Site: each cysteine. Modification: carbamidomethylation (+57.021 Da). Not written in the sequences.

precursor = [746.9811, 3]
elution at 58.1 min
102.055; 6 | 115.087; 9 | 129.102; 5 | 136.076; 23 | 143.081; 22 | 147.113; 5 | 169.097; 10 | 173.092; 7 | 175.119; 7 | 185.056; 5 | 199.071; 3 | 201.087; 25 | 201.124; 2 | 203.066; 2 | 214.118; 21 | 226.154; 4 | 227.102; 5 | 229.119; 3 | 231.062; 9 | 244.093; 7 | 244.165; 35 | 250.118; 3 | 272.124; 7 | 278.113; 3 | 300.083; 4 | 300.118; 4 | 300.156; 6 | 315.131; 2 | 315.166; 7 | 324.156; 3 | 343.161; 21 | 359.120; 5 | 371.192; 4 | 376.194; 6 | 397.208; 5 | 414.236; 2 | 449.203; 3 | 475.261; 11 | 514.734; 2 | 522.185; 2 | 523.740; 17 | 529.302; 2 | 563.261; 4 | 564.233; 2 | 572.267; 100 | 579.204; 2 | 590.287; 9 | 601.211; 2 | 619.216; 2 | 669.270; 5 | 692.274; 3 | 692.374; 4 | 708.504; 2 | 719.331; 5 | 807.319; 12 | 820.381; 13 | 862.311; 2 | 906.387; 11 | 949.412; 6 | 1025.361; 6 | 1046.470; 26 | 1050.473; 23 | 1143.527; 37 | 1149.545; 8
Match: N[+0.9840]DSETAENYAPPETEDVSNR, 99%
Mods: deamidation on N1
Elemental formula: C90H135N25O42
From protein: Sperm acrosome membrane-associated protein 1 (SPACA1, Q9HBV2)
Taxon: Homo sapiens
Order not shown by the fragments: N1-D2, S3-A6, E7-N8, S18-N19
Fragment assignments:
- immonium E, 102.055
- immonium Y, 136.076
- int. AP, 169.097
- int. TA, 173.092
- y1, 175.119
- int. AE, 201.087
- a2, 203.066
- int. PE, 227.102
- b2, 231.062
- int. EN, 244.093
- int. NY-CO, 250.118
- int. NY, 278.113
- b3-H2O, 300.083
- int. AEN, 315.131
- int. PPE, 324.156
- y3, 376.194
- y4, 475.261
- y9-H2O^2, 514.734
- y9^2, 523.740
- y10-H2O^2, 563.261
- y10^2, 572.267
- y5, 590.287
- b6-H2O, 601.211
- b6, 619.216
- int. PPETED, 669.270
- y6, 719.331
- y7, 820.381
- b8, 862.311
- y8, 949.412
- b9, 1025.361
- y9, 1046.470
- y10, 1143.527

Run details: The sample was taken from Homo sapiens. The experiment used HCD for fragmentation.